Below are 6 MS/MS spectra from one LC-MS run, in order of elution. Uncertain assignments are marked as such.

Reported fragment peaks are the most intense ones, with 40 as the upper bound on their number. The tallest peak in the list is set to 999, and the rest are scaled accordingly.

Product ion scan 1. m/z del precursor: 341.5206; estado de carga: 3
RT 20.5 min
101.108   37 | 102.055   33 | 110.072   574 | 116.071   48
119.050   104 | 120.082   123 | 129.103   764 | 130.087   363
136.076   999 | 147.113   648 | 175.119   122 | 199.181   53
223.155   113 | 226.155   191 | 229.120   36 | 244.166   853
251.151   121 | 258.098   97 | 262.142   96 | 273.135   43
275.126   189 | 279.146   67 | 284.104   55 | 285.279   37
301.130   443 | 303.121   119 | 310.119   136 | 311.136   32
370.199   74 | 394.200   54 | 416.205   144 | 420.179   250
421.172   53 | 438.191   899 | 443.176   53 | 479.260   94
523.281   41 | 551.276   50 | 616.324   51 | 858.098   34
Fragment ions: immonium K (101.108), immonium H (110.072), y(1)-H2O (129.103), y(1)-NH3 (130.087), immonium Y (136.076), y(1) (147.113), internal HI-CO (223.155), y(2)-H2O (226.155), internal ID (229.120), y(2) (244.166), internal HI (251.151), a(2) (273.135), internal HH (275.126), b(2) (301.130), b(3)-H2O (420.179), b(3) (438.191), internal HIID (479.260), a(4) (523.281), b(4) (551.276)
Likeliest peptide: YHHIIDPK, fair

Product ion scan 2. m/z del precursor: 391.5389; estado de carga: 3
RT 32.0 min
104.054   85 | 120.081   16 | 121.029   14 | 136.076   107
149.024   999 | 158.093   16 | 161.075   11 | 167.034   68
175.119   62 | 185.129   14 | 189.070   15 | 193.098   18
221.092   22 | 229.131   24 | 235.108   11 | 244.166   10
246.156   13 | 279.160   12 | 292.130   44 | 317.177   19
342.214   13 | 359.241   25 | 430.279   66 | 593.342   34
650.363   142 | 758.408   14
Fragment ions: immonium M (104.054), y(1)-NH3 (158.093), y(1) (175.119), y(7) (758.408)
Likeliest peptide: EVWARPMAGR, tentative
Probably co-isolated: MGYALAR (2+, m/z 391.21): b(2) (189.070), y(2) (246.156), y(3) (359.241), y(4) (430.279), y(5) (593.342), y(6) (650.363)

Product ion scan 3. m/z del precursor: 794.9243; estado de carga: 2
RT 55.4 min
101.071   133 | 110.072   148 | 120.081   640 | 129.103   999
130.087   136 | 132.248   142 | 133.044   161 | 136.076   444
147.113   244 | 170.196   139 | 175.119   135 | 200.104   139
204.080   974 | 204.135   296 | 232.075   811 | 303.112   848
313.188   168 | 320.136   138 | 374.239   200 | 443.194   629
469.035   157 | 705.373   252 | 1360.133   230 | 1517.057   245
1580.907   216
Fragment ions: immonium Q (101.071), y(1)-H2O (129.103), y(1)-NH3 (130.087), a(1) (133.044), y(1) (147.113), internal AQ (200.104), a(2) (204.080), y(2) (204.135), b(2) (232.075), b(3) (303.112), internal AQL (313.188), y(4) (374.239), y(7) (705.373)
Likeliest peptide: C(+57.02)AAQLLLNTTEGIGK, good
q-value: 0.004 | From protein: Type-4 uracil-DNA glycosylase (FUT82_09590, A0A0B7GY91)

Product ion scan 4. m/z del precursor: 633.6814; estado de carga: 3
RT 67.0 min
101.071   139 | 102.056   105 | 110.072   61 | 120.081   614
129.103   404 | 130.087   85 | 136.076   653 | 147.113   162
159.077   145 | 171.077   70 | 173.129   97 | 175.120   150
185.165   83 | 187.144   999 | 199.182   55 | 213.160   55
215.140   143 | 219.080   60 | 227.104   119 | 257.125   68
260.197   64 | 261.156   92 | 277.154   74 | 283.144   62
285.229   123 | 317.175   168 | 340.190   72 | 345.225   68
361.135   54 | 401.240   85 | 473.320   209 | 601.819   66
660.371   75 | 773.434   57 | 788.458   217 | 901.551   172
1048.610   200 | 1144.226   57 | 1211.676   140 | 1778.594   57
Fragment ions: immonium F (120.081), y(1)-H2O (129.103), y(1)-NH3 (130.087), immonium Y (136.076), y(1) (147.113), internal SA (159.077), a(2) (187.144), b(2) (215.140), internal LY (277.154), internal SADS (361.135), y(4) (473.320), y(7) (788.458), y(8) (901.551), y(9) (1048.610), y(10) (1211.676)
Likeliest peptide: TISADSLYFLSLDGLRK, good
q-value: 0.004 | From protein: Amidophosphoribosyltransferase (purF, A0A0B7GYQ4)

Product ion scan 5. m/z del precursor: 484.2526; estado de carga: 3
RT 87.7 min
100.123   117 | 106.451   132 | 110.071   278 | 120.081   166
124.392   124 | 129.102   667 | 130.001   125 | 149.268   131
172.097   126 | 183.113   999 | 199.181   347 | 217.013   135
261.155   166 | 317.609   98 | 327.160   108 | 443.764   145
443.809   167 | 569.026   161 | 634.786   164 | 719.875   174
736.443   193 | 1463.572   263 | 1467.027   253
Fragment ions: none made
Likeliest peptide: unknown

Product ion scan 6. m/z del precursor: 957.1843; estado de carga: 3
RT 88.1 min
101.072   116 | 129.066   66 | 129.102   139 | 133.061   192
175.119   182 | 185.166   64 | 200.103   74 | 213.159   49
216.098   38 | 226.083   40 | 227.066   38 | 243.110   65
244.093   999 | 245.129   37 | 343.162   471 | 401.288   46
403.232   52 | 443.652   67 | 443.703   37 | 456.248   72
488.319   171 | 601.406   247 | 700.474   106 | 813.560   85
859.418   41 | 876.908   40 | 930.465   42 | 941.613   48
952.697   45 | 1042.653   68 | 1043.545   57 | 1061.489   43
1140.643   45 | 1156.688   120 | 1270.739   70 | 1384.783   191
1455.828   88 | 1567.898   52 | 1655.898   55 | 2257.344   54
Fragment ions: none made
Likeliest peptide: none found

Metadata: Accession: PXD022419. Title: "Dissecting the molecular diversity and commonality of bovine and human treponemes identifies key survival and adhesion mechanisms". Recorded for this sample: material: cell pellet. Protein cleavage by trypsin. Tandem mass spectra were obtained on Q Exactive.